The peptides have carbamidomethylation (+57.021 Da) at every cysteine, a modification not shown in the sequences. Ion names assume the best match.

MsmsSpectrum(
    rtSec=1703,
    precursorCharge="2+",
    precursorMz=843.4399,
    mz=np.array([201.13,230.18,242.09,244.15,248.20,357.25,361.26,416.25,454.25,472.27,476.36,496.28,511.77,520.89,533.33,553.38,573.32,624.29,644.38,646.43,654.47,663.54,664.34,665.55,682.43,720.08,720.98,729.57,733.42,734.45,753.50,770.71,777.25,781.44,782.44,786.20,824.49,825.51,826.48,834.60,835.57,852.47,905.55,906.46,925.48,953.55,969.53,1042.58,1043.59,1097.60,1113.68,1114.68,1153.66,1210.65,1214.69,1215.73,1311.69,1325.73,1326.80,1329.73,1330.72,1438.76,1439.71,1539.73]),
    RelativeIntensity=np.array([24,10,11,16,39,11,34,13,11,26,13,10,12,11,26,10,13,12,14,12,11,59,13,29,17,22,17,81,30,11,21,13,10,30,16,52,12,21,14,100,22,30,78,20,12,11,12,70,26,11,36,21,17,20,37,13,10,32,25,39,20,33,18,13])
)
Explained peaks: y2 = 248.20; y3 = 361.26; y4 = 476.36; y5 = 533.33; y6 = 646.43; y7 = 733.42; y9 = 905.55; y10 = 1042.58; y11 = 1113.68; y12 = 1214.69; y13 = 1329.73; y13 2+ = 665.55; y14 2+ = 729.57; y15 2+ = 786.20; b3 = 357.25; b4 = 472.27; b5 = 573.32; b6 = 644.38; b7 = 781.44; b8 = 852.47; b9 = 953.55; b10 2+ = 520.89; b11 = 1153.66; b12 = 1210.65; b13 = 1325.73; b13 2+ = 663.54; b14 = 1438.76; b14 2+ = 720.08; b15 = 1539.73; y2-H2O = 230.18; y13-H2O = 1311.69; b4-H2O = 454.25; a2 = 201.13; a7 = 753.50; a8 = 824.49; a9 = 925.48; y7 isotope = 734.45; b7 isotope = 782.44; y9 isotope = 906.46; y10 isotope = 1043.59; y11 isotope = 1114.68; y12 isotope = 1215.73; b13 isotope = 1326.80; y13 isotope = 1330.72; b14 isotope = 1439.71
Match: DIKDTAHATSIGDLTK (99%)
Mods: none
Chemical formula: C71H120N20O27
Explained intensity: 77%
Bonds covered: 15 of 15
Measured neutral mass: 1684.865 Da
Order not fixed by the main ion series: none

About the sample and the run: Sample conditions: organism: enrichment culture (Acetobacterium wieringae and Comamonas sp.); material: cells; medium: H2/bicarbonate minimal medium; treatment: isoprene; time: 10 days. Proteins were proteolysed with trypsin. Instrument = Orbitrap Fusion Lumos; fragmentation = HCD. Fragment m/z values are accurate only to about 0.5.